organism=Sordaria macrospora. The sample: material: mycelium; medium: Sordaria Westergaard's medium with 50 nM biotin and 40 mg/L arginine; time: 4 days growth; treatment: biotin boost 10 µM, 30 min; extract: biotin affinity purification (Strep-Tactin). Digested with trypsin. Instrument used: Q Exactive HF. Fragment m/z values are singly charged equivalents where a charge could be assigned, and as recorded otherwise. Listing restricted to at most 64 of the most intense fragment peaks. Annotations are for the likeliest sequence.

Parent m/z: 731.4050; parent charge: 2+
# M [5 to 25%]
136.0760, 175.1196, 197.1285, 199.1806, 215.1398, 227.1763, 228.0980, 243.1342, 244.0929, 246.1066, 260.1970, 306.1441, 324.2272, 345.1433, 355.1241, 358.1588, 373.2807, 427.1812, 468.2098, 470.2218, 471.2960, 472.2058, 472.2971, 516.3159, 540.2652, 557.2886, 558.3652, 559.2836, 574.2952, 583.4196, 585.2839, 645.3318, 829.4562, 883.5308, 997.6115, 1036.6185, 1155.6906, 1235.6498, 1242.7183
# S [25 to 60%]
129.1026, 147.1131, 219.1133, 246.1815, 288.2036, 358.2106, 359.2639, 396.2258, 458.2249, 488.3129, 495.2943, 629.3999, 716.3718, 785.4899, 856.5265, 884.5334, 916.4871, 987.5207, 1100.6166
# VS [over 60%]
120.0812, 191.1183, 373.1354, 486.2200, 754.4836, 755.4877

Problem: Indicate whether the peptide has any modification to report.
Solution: Nope.

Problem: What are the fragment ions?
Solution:
175.1196 y1 +R
574.2952 y5
645.3318 y6 +A
716.3718 y7 +A
829.4562 y8 +L
916.4871 y9 +S
987.5207 y10 +A
1235.6498 y12 +TF
227.1763 b2 +LL
559.2836 y11-NH3^2
199.1806 a2
120.0812 immonium F

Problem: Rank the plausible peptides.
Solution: LLTFASLAASTPNR
Match probability: 99%
Also possible: none found

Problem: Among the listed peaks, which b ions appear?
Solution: b2.

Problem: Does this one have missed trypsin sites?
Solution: No.

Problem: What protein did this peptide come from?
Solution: Eukaryotic translation initiation factor 3 subunit M (SMACR_00633, A0A8S8ZYU7), residues 288 to 301.

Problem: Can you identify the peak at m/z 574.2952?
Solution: m/z 574.2952 is y5: the last 5 residues (STPNR), charge 1+.